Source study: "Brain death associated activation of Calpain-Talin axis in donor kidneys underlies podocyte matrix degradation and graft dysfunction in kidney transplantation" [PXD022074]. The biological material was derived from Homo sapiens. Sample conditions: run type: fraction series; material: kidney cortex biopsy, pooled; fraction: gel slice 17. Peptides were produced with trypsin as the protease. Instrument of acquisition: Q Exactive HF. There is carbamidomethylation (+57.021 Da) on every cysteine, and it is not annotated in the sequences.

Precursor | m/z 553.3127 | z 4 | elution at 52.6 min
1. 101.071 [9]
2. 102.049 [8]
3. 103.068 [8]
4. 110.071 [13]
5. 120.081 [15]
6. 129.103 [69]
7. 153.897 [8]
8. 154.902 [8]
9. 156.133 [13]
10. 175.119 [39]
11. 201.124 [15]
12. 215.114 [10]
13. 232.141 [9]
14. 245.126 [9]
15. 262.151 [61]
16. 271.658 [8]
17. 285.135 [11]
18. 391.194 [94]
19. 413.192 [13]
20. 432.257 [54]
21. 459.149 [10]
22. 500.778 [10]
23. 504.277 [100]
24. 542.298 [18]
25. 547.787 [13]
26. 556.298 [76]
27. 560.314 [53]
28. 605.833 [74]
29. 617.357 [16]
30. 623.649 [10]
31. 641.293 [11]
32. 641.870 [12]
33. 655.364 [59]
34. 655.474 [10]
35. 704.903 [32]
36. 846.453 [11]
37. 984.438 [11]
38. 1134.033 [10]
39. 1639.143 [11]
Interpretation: KALEIYQHQVVVANILESR
Confidence: confident
Modified residues: none
Molecular formula: C99H164N28O29
Monoisotopic mass: 2209.2219 Da
Explained intensity: 58%
Backbone bonds with an ion: 9 of 18
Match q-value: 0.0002
Protein match: Phosphopantothenate--cysteine ligase (PPCS, Q9HAB8)
Residues: 245-263
Organism: Homo sapiens
Neutral mass: 2209.222 Da
Residues the ladder does not order: K1-Q9, A13-N14
Peak annotations:
1. 101.071 [9] [imm Q]
2. 102.049 [8] [unassigned]
3. 103.068 [8] [unassigned]
4. 110.071 [13] [imm H]
5. 120.081 [15] [unassigned]
6. 129.103 [69] [unassigned]
7. 153.897 [8] [unassigned]
8. 154.902 [8] [unassigned]
9. 156.133 [13] [unassigned]
10. 175.119 [39] [y(1)]
11. 201.124 [15] [unassigned]
12. 215.114 [10] [unassigned]
13. 232.141 [9] [unassigned]
14. 245.126 [9] [y(2)-NH3]
15. 262.151 [61] [y(2)]
16. 271.658 [8] [unassigned]
17. 285.135 [11] [unassigned]
18. 391.194 [94] [y(3)]
19. 413.192 [13] [unassigned]
20. 432.257 [54] [unassigned]
21. 459.149 [10] [unassigned]
22. 500.778 [10] [unassigned]
23. 504.277 [100] [y(4)]
24. 542.298 [18] [unassigned]
25. 547.787 [13] [b(9)-NH3^2+]
26. 556.298 [76] [b(9)^2+]
27. 560.314 [53] [unassigned]
28. 605.833 [74] [b(10)^2+]
29. 617.357 [16] [y(5)]
30. 623.649 [10] [unassigned]
31. 641.293 [11] [unassigned]
32. 641.870 [12] [unassigned]
33. 655.364 [59] [b(11)^2+]
34. 655.474 [10] [unassigned]
35. 704.903 [32] [b(12)^2+]
36. 846.453 [11] [unassigned]
37. 984.438 [11] [unassigned]
38. 1134.033 [10] [unassigned]
39. 1639.143 [11] [unassigned]